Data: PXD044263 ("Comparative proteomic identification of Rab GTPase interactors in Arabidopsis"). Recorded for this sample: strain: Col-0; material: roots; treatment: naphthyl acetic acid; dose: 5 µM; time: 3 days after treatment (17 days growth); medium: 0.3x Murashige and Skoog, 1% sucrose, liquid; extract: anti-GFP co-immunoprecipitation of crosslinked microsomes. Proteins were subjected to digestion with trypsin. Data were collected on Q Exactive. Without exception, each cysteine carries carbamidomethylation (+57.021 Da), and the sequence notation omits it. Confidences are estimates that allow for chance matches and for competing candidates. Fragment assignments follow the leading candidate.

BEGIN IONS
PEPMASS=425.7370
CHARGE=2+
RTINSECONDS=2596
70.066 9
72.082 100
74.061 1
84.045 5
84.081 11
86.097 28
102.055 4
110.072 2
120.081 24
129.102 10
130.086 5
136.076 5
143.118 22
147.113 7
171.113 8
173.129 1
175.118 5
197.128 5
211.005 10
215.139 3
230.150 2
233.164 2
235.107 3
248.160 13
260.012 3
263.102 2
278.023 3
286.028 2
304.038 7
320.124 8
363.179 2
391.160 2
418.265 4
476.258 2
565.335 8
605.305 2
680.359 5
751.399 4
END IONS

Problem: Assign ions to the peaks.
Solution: 72.08 (imm V); 74.06 (imm T); 84.08 (imm K-NH3); 86.10 (imm L/I); 120.08 (imm F); 129.10 (y1-H2O); 130.09 (y1-NH3); 143.12 (a2); 147.11 (y1); 171.11 (b2); 197.13 (int(LT-H2O)); 215.14 (int(LT)); 230.15 (y2-H2O); 235.11 (int(DF-CO)); 248.16 (y2); 263.10 (int(DF)); 320.12 (int(DFG)); 391.16 (int(ADFG)); 418.27 (y4); 565.34 (y5); 680.36 (y6); 751.40 (y7)

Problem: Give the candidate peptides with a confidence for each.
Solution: VADFGLTK
Certainty: 0.99

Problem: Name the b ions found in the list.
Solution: b2.